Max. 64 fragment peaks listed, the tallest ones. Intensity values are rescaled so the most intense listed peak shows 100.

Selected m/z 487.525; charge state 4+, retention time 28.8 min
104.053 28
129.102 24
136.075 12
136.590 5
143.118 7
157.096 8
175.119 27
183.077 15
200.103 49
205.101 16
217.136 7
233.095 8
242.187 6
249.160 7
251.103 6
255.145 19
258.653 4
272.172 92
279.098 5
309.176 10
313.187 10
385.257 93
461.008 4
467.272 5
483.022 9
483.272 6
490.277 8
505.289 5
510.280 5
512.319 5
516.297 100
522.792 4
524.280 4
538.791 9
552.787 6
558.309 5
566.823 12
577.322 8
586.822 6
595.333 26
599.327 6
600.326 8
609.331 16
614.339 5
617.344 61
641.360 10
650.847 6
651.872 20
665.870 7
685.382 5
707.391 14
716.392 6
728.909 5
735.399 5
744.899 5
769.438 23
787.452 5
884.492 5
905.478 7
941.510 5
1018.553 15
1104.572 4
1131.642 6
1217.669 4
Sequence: AQLKAEKDYIGLTMLPR
Probability correct: 99%
Molecular formula: C87H147N23O25S
Explained intensity: 74%
Bonds covered: 13 of 16
From protein: Small ribosomal subunit protein uS14 (rpsN, B2UP25)
Organism: Akkermansia muciniphila
Residues whose order the peaks leave open: A1-Q2, K4-A5, K7-D8
Interpreted peaks: 516.30 is y4, 385.26 is y3, 272.17 is y2, 617.34 is y5, 200.10 is b2, 104.05 is imm(M), 175.12 is y1, 769.44 is y7-H2O, 255.15 is y2-NH3, 609.33 is b11^2, 205.10 is internal TM-CO, 183.08 is b2-NH3, 707.39 is b13-H2O^2, 136.08 is imm(Y), 641.36 is b6, 309.18 is y5^2, 313.19 is b3, 483.02 is parent-H2O^4, 600.33 is y5-NH3, 233.10 is internal TM, 665.87 is b12^2, 251.10 is internal DY-CO, 483.27 is parent-NH3^4, 716.39 is b13^2, 242.19 is internal LK, 599.33 is y5-H2O, 279.10 is internal DY, 512.32 is b5, 744.90 is y13-H2O^2, 787.45 is y7, 136.59 is y2^2, 884.49 is b8, 524.28 is b9^2, 258.65 is y4^2

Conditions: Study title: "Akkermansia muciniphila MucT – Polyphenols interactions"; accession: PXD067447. The sample was taken from Akkermansia muciniphila ATCC BAA-835. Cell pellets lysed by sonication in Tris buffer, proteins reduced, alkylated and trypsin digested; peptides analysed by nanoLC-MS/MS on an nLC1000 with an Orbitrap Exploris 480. Cleavage enzyme: trypsin. Acquired on Orbitrap Exploris 480 with HCD.